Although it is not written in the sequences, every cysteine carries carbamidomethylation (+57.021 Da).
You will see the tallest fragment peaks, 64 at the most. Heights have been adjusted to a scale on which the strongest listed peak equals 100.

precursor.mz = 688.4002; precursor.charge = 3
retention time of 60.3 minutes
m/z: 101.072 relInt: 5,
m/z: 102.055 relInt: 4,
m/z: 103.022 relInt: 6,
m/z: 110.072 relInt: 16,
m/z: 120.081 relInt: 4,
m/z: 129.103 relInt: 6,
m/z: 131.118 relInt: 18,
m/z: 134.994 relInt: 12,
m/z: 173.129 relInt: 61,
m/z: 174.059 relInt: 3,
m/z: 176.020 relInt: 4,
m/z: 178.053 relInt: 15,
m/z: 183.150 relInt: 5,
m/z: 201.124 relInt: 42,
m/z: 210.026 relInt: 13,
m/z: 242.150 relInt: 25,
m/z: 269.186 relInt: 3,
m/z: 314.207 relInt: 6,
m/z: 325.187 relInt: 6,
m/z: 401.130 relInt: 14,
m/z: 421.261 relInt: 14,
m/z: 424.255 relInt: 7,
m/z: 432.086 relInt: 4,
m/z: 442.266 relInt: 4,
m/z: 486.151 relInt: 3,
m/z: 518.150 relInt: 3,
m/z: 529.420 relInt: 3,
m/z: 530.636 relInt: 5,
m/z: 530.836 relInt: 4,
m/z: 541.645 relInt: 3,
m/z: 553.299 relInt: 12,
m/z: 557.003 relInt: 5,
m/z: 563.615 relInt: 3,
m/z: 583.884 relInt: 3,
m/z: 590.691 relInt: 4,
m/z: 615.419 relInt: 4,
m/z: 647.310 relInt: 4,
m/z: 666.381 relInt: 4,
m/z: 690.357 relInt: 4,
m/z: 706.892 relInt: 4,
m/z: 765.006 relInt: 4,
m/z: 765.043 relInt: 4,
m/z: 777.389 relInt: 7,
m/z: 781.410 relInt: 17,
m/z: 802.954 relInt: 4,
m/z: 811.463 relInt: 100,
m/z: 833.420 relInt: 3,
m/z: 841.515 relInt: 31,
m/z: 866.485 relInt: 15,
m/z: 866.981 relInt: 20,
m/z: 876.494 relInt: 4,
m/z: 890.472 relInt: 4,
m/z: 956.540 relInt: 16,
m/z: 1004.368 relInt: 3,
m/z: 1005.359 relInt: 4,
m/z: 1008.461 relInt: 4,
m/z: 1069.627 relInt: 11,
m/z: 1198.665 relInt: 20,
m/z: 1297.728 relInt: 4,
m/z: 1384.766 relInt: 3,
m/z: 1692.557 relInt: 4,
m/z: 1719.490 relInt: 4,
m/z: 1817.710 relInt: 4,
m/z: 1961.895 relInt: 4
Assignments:
615.419 y5
841.515 y7
421.261 y7++
956.540 y8
1069.627 y9
1198.665 y10
1297.728 y11
811.463 y14++
201.124 b2
314.207 b3
442.266 b4
129.103 y1-H2O
802.954 y14-NH3++
866.485 y15-H2O++
866.981 y15-NH3++
424.255 b4-H2O
173.129 a2
242.150 LQ internal
325.187 PLN internal
553.299 PLNVE internal
666.381 PLNVEI internal
101.072 Q immonium
102.055 E immonium
Best candidate: SLLQPLNVEIDPEIQKVK
Conf.: secure
Could also be: n/a
Monoisotopic mass: 2062.1674 Da
Error: +5.5 ppm
Explained intensity: 63%
Bond coverage: 9 of 17
Taxon: Homo sapiens
Observed mass: 2062.179 Da

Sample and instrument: Source organism: Homo sapiens. Experimental condition: strain: U2OS; material: cells; method: Q Exactive HF; fraction: F4. Fragmentation type: HCD.